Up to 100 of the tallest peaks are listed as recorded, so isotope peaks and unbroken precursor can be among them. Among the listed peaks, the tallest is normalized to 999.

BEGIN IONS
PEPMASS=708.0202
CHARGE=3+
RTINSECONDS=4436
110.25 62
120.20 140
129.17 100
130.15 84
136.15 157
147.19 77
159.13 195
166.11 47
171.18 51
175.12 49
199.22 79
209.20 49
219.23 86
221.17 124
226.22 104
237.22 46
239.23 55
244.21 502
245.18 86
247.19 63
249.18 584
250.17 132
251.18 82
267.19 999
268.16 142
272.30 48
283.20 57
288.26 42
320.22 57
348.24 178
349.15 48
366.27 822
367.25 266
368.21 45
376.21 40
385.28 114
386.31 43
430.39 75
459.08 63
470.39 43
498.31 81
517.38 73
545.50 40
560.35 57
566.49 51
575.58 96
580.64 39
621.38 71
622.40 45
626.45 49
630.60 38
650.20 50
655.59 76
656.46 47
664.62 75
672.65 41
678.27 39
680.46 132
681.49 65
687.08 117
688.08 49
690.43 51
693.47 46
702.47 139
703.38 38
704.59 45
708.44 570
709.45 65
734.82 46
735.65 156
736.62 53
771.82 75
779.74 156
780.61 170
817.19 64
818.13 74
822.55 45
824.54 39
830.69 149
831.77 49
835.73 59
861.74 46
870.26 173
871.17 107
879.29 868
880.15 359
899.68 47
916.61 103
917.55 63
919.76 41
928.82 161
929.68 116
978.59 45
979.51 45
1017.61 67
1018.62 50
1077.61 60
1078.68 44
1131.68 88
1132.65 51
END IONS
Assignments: 147.19 = y1 +K, 244.21 = y2 +P, 430.39 = y3 +W, 517.38 = y4 +S, 680.46 = y5 +Y, 916.61 = y7 +HV, 1017.61 = y8 +T, 1131.68 = y9 +N, 566.49 = y9^2, 687.08 = y11^2 +LQ, 830.69 = y13^2 +TW, 879.29 = y14^2 +P, 928.82 = y15^2 +V, 267.19 = b2 +EH, 366.27 = b3 +V, 129.17 = y1-H2O, 226.22 = y2-H2O, 870.26 = y14-H2O^2, 249.18 = b2-H2O, 348.24 = b3-H2O, 239.23 = a2, 702.47 = precursor-H2O^3, 110.25 = immonium H, 136.15 = immonium Y, 159.13 = immonium W, 367.25 = b3 M+1, 681.49 = y5 M+1, 917.55 = y7 M+1, 1018.62 = y8 M+1, 1132.65 = y9 M+1
Proposed sequence: EHVPTWLQNTHVYSWPK
Estimated probability: 0.99
Other candidates: -
Mods: none; Elemental formula: C100H140N26O26; Monoisotopic mass: 2121.0432 Da; Mass error: -2.1 ppm; Explained intensity: 54%; Backbone bonds with an ion: 12 of 16; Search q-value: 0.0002; Taxon: Homo sapiens; Observed mass: 2121.039 Da; Stretches of unproven order: E1-H2, T5-W6, L7-Q8, H11-V12

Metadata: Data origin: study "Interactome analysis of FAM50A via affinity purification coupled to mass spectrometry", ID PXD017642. Taxon: Homo sapiens. Enzyme used for proteolysis: trypsin. Instrument: Orbitrap Fusion, HCD. Fragment tolerance: 0.5 m/z.